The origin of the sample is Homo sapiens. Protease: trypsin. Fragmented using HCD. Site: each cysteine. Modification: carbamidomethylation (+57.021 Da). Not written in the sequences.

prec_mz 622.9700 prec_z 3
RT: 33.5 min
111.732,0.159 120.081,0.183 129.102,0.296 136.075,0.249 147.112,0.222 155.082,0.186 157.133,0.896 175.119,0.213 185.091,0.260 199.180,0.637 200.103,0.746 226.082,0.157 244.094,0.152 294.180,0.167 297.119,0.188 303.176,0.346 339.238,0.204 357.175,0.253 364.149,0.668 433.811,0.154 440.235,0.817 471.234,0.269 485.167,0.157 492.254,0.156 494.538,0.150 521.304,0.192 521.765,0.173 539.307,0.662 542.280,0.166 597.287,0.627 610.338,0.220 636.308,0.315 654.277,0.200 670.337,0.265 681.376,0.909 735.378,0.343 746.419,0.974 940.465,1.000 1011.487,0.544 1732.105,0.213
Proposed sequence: ALQ(deam)DLENAASGDAAVHQR (confidence 50%) / ALQDLEN(deam)AASGDAAVHQR (confidence 30%) / ALQDLENAASGDAAVHQR selected as M+1 (confidence 15%)
Protein match: Regulation of nuclear pre-mRNA domain-containing protein 1A (RPRD1A, Q96P16)
Location: 169-186
Taxon: Homo sapiens
Neutral mass: 1865.888 Da
Explained peaks (best match): [(157.13, "a2"), (175.12, "y1"), (244.09, "internal-GDA"), (303.18, "y2"), (357.18, "internal-LEN"), (440.24, "y3"), (539.31, "y4"), (542.28, "b5"), (610.34, "y5"), (681.38, "y6"), (940.47, "y9"), (1011.49, "y10")]